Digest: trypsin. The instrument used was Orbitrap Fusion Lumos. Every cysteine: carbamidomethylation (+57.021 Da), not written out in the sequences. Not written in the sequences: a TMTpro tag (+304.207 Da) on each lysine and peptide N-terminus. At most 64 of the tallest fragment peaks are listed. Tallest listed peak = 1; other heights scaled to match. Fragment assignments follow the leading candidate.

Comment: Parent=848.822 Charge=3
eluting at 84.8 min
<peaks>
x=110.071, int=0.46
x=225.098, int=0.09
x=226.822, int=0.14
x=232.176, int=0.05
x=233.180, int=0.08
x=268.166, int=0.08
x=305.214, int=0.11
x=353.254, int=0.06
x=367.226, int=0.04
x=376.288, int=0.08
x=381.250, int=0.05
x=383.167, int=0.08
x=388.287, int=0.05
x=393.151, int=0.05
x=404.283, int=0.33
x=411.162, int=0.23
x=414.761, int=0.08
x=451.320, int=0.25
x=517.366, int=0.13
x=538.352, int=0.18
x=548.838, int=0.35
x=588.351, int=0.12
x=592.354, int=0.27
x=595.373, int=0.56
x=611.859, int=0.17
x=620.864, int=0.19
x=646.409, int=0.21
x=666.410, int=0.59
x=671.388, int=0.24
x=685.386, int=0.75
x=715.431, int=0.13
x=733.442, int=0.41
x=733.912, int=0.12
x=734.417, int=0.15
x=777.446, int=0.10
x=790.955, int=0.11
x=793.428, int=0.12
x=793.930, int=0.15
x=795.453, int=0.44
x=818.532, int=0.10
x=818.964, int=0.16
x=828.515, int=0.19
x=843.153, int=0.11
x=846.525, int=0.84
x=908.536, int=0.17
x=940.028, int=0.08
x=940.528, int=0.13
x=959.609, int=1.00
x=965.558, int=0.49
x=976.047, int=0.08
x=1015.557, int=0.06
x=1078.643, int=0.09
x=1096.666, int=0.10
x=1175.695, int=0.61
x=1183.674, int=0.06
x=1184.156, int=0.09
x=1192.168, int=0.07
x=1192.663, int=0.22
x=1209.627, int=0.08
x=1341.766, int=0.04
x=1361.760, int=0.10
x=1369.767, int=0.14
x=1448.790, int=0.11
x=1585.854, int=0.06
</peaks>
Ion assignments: y1 = 451.320, y2 = 538.352, y3 = 595.373, y4 = 666.410, y5 = 795.453, y6 = 908.536, y7 = 965.558, y8 = 1078.643, y9 = 1175.695, y9(2+) = 588.351, y11 = 1361.760, y12 = 1448.790, y13 = 1585.854, y13(2+) = 793.428, b1 = 404.283, b2 = 517.366, b3 = 646.409, b4 = 733.442, b5 = 846.525, b6 = 959.609, b7 = 1096.666, b7(2+) = 548.838, b8(2+) = 592.354, b9(2+) = 620.864, b10 = 1369.767, b10(2+) = 685.386, b11(2+) = 733.912, b13(2+) = 818.964, b15(2+) = 940.028, y5-18 = 777.446, b4-18 = 715.431, b5-18 = 828.515, b9-18(2+) = 611.859, a1 = 376.288, a5 = 818.532, a10 = 1341.766, parent-17(3+) = 843.153, HS internal = 225.098, PLG internal = 268.166, PLGL internal = 381.250, HSGE internal = 411.162, immonium H = 110.071, tag ion = 305.214, b11(2+) 13C = 734.417, y13(2+) 13C = 793.930, b15(2+) 13C = 940.528
Hits:
  VIESLIHSGEPLGLEAGSK (0.99)
Formula: C101[13C]14H192N24[15N]4O35 | Calculated monoisotopic mass: 2543.4456 Da | Bonds covered: 18 of 18 | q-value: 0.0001 | Stretches of unproven order: none